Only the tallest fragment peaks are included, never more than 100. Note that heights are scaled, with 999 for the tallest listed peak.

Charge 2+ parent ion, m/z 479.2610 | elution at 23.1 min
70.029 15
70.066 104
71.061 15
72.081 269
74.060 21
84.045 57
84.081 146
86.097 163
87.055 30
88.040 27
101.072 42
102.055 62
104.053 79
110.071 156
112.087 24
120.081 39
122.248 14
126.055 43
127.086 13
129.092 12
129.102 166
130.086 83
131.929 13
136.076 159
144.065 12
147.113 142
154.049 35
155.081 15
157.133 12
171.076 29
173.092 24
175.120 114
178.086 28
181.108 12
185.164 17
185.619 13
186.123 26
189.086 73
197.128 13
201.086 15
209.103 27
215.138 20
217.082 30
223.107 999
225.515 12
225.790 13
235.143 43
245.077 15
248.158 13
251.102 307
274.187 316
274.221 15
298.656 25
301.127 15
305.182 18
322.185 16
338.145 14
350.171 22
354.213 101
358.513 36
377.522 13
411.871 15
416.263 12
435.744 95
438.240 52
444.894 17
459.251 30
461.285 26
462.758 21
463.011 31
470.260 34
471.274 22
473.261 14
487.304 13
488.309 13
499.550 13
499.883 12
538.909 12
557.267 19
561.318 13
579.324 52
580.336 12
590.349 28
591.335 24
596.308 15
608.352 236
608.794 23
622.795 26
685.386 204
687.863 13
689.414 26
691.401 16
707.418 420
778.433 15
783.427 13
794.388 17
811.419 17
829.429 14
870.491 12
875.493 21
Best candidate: SYVFRGTK (near certain, 99%)
Modifications: none
Elemental formula: C44H68N12O12
Calculated mass: 956.5080 Da
Intensity explained: 56%
Backbone bonds with an ion: 7 of 7
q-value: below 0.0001
Order not shown by the fragments: none
Assigned peaks: imm. V (72.081), imm. T (74.060), imm. K-NH3 (84.081), imm. R-NH3 (112.087), imm. F (120.081), y1-H2O (129.102), y1-NH3 (130.086), imm. Y (136.076), y1 (147.113), a2 (223.107), y2 (248.158), b2 (251.102), y3 (305.182), b3 (350.171), y6++ (354.213), y7++ (435.744), y4 (461.285), precursor-H2O++ (470.260), y5 (608.352), y6-H2O (689.414), y6 (707.418), b7-NH3 (794.388), y7 (870.491)

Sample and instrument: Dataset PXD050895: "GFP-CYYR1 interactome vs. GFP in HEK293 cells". Material from Homo sapiens was analysed. Sample conditions: strain: HEK293; material: cell lysate; extract: GFP-Trap affinity pull-down. The proteins underwent trypsin digestion. Instrument and fragmentation method: Q Exactive HF-X, HCD.